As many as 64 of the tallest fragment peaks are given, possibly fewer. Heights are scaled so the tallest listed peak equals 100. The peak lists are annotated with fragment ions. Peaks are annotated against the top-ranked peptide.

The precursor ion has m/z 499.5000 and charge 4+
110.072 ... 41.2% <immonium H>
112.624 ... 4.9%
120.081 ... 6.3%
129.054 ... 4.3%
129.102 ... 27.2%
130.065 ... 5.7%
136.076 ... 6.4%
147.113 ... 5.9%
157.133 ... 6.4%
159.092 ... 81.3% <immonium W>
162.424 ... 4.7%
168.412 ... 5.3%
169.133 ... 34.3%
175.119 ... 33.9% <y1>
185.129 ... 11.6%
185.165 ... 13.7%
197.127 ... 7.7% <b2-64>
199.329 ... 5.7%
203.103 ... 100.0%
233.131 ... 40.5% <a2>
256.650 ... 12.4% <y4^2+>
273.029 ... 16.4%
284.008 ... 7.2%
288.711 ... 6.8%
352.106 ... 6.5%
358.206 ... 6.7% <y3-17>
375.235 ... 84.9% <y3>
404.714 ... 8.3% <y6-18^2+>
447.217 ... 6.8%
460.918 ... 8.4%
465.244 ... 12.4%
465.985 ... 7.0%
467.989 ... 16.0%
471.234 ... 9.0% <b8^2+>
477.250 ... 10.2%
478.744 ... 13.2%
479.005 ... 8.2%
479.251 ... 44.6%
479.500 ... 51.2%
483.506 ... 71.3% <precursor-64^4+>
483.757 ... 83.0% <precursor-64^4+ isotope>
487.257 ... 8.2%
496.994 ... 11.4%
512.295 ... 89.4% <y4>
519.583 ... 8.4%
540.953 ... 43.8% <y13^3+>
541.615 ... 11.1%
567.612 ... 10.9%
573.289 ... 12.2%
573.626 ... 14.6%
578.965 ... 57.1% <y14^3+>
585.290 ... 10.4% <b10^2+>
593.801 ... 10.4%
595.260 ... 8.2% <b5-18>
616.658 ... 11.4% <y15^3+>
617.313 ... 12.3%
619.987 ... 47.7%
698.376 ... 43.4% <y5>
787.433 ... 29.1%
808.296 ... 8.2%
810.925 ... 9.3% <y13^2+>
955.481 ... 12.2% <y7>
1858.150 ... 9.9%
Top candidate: M[Oxidation]LNTHRTAVEQWHSLR
Reliability: 0.90
Lower-ranked matches: none
Mods: oxidation on M1
Elemental formula: C85H135N29O25S
Calculated monoisotopic mass: 1993.9905 Da
Precursor error: -9.8 ppm
Share of listed intensity explained: 54%
Protein match: Synaptotagmin-17 (SYT17, Q9BSW7)
Position in protein: 443-458
Species: Homo sapiens

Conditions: The biological material was derived from Homo sapiens. Protease used: trypsin. MS2 fragmentation method: HCD.